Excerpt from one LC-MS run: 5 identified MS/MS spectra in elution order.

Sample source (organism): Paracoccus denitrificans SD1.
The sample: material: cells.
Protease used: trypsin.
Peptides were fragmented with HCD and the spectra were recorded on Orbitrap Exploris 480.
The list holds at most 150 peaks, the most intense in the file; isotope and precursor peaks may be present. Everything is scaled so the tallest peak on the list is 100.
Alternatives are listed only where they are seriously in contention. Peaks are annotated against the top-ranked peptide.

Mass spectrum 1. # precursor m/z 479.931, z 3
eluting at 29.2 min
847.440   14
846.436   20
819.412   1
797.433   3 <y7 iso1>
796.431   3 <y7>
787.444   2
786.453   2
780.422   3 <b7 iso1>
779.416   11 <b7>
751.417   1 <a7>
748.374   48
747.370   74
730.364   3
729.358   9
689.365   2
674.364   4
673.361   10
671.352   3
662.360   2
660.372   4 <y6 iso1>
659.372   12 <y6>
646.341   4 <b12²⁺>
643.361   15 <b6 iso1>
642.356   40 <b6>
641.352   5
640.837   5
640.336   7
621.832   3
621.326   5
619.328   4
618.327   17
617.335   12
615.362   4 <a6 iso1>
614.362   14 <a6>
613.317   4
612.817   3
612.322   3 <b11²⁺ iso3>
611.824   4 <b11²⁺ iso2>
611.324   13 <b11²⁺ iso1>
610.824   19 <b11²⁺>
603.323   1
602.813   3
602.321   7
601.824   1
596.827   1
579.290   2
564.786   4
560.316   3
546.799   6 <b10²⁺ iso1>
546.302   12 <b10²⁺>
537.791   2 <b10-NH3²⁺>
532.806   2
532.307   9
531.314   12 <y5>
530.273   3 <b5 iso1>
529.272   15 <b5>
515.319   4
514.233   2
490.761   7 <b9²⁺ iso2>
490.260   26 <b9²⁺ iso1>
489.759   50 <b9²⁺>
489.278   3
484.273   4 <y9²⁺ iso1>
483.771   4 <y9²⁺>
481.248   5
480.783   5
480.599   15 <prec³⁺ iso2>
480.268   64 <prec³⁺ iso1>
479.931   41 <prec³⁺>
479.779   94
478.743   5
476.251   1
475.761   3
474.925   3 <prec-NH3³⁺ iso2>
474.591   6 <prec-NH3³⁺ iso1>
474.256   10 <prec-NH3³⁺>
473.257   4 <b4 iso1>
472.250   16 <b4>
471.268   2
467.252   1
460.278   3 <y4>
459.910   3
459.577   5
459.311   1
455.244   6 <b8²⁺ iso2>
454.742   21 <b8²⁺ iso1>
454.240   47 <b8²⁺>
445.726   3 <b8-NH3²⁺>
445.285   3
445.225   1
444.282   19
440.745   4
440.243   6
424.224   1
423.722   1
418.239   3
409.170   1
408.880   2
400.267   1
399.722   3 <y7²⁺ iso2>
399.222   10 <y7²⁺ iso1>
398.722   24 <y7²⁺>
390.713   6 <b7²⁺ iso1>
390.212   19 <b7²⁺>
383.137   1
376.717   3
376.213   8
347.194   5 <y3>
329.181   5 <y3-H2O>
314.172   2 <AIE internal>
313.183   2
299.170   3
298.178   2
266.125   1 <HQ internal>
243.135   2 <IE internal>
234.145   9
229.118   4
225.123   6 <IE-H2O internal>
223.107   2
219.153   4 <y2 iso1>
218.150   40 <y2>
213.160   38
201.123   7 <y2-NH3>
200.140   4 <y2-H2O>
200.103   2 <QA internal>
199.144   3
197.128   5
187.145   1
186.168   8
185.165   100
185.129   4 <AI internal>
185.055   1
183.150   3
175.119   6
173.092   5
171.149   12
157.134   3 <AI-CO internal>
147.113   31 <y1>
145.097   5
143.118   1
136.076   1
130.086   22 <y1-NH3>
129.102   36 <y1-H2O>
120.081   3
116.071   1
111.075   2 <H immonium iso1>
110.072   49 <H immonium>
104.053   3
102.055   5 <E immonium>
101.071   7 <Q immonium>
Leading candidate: RLSDGLHQAIEAK - 99%
Neutral mass: 1436.771 Da

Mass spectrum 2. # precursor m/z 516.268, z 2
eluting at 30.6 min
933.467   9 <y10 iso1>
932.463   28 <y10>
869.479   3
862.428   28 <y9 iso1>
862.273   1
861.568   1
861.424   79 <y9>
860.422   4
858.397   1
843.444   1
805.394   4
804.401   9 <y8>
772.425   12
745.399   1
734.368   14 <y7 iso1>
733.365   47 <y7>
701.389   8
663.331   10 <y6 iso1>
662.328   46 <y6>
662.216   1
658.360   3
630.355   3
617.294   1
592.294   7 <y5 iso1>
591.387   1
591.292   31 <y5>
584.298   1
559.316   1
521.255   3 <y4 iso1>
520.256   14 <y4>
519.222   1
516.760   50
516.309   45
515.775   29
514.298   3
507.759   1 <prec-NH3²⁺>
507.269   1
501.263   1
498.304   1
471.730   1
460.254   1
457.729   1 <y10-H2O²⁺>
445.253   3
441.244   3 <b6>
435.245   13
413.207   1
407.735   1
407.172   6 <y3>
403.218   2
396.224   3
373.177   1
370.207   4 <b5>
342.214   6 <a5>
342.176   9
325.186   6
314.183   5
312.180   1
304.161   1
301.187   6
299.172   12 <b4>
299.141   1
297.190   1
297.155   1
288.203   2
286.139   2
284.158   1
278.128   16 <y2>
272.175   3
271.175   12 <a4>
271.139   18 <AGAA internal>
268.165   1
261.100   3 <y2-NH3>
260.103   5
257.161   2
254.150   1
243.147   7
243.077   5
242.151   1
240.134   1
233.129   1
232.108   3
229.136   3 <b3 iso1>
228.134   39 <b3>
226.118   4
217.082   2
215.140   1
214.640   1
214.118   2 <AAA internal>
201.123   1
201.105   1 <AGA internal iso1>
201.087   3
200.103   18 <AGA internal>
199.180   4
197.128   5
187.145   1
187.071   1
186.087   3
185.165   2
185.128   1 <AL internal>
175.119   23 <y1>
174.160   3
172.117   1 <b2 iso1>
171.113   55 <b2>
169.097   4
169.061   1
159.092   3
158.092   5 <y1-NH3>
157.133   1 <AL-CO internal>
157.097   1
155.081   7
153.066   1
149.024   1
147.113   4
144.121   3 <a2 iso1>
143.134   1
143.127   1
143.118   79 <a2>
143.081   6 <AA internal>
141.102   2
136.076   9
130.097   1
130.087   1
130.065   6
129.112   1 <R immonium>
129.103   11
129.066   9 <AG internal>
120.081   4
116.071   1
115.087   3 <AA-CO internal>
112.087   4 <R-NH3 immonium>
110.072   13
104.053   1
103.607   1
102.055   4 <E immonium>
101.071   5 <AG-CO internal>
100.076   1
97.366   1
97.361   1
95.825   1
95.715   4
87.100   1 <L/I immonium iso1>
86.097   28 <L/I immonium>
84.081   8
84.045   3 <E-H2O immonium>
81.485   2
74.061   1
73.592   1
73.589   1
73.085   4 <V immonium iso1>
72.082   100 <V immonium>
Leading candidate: VAGAAAALECR - 90%
Neutral mass: 1030.521 Da

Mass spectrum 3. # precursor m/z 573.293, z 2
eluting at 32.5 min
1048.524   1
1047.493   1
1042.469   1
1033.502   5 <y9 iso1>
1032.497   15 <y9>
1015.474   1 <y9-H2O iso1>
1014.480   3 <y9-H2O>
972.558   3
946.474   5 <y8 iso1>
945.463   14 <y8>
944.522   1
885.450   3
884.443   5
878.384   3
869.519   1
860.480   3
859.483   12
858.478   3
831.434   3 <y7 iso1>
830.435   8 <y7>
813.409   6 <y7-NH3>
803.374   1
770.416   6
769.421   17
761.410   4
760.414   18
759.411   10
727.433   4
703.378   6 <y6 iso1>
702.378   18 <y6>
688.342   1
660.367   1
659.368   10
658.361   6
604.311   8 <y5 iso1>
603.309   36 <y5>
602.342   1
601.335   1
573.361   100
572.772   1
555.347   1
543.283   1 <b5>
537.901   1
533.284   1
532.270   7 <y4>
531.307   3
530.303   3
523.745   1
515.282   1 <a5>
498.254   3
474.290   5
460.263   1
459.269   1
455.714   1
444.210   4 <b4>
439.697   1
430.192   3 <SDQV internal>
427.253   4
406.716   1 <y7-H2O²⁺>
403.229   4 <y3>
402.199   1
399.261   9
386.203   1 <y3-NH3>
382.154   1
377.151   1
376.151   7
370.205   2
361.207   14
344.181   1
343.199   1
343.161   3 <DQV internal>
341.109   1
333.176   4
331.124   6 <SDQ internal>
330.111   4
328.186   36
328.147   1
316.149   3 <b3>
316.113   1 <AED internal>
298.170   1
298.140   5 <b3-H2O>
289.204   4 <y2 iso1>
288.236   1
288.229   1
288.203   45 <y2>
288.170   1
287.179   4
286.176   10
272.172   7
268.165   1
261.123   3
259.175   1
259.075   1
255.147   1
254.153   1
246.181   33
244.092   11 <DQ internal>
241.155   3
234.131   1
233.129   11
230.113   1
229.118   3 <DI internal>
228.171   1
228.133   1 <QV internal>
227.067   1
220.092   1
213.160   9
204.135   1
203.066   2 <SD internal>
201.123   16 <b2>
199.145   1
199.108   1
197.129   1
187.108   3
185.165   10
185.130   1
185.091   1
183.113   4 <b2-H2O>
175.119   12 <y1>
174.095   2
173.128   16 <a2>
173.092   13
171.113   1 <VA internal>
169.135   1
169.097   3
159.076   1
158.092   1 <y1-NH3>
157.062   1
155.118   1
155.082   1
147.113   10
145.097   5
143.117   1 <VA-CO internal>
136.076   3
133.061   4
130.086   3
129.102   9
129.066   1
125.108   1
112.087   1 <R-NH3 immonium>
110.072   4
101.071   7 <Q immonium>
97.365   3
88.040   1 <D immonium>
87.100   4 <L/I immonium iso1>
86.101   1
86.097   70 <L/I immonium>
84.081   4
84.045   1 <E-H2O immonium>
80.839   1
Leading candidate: LSDQVAEDIR - 99%
Neutral mass: 1144.571 Da
Another precursor seems to contribute: TAIVTGAAGGIGR, charge 2, m/z 572.33; its peaks: b2 173.092, b3 286.176, y5 459.269, y6 530.303, y8 658.361, y9 759.411, y10 858.478

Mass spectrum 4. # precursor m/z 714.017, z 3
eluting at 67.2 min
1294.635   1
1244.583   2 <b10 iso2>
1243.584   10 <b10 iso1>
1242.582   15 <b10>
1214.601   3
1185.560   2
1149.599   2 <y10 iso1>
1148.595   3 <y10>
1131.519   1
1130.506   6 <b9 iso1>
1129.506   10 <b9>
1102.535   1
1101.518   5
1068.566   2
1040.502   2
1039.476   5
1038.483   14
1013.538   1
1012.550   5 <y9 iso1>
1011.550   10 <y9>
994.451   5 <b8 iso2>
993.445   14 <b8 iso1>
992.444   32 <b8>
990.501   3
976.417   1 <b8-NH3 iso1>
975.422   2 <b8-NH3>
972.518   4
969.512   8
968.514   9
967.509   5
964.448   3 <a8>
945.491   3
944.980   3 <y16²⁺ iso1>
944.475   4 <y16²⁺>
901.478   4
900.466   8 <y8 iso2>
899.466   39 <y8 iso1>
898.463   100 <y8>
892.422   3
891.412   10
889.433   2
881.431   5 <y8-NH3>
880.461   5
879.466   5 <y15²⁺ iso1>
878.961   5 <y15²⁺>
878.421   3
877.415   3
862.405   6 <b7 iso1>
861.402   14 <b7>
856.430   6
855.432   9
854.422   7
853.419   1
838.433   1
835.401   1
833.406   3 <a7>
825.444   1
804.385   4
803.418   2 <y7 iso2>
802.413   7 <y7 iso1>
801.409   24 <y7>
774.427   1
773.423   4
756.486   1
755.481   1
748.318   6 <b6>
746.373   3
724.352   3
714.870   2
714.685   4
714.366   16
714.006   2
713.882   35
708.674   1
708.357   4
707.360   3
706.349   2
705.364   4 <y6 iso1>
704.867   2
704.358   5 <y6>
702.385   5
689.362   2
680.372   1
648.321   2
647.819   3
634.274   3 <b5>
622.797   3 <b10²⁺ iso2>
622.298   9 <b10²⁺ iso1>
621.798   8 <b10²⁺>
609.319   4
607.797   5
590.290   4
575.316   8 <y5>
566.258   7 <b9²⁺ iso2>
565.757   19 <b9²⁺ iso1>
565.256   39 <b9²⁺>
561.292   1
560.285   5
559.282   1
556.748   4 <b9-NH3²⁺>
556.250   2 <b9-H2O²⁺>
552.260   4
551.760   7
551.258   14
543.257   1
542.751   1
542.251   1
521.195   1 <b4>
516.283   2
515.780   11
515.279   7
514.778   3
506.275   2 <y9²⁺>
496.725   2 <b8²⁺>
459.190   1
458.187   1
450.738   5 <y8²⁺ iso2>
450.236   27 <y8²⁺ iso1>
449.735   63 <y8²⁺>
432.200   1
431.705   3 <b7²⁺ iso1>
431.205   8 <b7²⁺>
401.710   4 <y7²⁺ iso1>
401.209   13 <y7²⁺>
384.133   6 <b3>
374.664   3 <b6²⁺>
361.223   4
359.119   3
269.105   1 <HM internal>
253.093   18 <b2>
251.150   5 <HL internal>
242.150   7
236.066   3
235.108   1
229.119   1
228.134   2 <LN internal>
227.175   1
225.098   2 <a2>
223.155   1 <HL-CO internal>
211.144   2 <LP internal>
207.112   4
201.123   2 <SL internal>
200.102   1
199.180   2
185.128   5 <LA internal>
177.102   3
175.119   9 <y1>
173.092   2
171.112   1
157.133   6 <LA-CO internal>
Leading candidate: DHMHLNLMHLPPESLAER - 99%
Neutral mass: 2139.029 Da

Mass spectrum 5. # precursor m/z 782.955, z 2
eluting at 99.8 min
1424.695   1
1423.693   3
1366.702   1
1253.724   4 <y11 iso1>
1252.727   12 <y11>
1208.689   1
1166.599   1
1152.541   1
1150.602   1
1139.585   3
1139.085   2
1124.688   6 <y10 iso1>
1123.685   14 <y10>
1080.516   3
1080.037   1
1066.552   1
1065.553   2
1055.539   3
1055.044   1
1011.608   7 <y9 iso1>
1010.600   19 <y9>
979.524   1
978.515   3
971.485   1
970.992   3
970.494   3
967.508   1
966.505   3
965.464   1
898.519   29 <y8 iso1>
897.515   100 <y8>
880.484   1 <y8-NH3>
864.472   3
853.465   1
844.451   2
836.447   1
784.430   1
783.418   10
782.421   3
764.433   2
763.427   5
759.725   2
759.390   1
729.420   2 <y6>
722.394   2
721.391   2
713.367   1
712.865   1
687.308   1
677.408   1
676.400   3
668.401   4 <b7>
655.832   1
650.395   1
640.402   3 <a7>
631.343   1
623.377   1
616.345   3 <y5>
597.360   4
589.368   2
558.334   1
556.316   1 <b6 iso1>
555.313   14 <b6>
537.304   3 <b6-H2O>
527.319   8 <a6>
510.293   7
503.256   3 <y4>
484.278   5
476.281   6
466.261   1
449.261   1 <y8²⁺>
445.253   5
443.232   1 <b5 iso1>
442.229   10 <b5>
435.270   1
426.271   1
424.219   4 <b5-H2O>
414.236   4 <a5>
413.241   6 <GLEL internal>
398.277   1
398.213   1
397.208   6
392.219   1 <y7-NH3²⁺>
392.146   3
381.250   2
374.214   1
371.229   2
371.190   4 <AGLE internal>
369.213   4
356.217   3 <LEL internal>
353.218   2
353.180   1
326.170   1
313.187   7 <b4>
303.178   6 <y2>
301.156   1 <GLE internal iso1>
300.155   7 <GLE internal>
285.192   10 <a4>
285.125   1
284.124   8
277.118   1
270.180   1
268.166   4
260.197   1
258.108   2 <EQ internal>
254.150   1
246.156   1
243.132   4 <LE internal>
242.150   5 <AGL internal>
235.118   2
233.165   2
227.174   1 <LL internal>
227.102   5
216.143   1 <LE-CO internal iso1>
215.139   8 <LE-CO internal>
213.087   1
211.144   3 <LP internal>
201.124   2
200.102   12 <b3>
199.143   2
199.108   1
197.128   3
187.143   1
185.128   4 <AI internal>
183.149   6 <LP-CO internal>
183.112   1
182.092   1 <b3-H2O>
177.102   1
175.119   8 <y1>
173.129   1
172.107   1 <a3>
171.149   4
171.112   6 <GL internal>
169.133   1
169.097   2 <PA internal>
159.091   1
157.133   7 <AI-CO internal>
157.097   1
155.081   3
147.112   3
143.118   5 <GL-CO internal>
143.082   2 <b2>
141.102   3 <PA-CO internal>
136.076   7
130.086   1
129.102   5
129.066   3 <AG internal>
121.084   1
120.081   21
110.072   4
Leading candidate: AAGLELLPAILAEQR - 99%
Neutral mass: 1563.895 Da